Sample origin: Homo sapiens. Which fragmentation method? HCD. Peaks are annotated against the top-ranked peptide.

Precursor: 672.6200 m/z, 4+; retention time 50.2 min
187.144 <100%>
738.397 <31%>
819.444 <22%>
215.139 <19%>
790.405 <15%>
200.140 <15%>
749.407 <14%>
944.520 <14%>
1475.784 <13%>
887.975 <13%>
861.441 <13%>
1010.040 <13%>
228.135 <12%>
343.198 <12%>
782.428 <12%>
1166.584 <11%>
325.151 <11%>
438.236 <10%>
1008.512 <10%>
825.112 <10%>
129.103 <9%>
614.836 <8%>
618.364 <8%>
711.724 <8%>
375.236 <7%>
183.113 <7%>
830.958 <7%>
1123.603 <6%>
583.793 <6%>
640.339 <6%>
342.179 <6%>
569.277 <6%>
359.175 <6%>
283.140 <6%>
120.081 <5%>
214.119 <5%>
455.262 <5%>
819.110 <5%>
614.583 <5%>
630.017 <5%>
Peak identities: 375.236 is y3 +VTR, 618.364 is y5 +KD, 790.405 is y7 +GD, 861.441 is y8 +A, 1008.512 is y9 +F, 1166.584 is y11 +SA, 583.793 is y11²⁺, 640.339 is y12²⁺ +I, 1475.784 is y14 +PV, 738.397 is y14²⁺, 830.958 is y16²⁺ +GK, 887.975 is y17²⁺ +N, 944.520 is y18²⁺ +L, 630.017 is y18³⁺, 1010.040 is y19²⁺ +M, 1123.603 is y21²⁺ +NL, 749.407 is y21³⁺, 782.428 is y22³⁺ +V, 825.112 is y23³⁺ +Q, 215.139 is b2 +TI, 343.198 is b3 +Q, 187.144 is a2, 200.140 is int QV-CO, 214.119 is int VN, 228.135 is int QV, 342.179 is int QVN, 359.175 is int NLM, 455.262 is int IQVN, 120.081 is immonium F
Proposed peptides: {"TIQVNLMLNGKPVISAFAGDKDVTR": 0.99}
Modifications: none; Formula: C118H199N33O36S; Calculated mass: 2686.4476 Da; Precursor error: +1.2 ppm; From protein: Cerebellin-4 (CBLN4, Q9NTU7); Protein's organism: Homo sapiens; Precursor neutral mass: 2686.451 Da; Residues the ladder does not order: T1-I2, N5-L6, G10-K11, P12-V13, S15-A16, G19-D20, K21-D22, V23-R25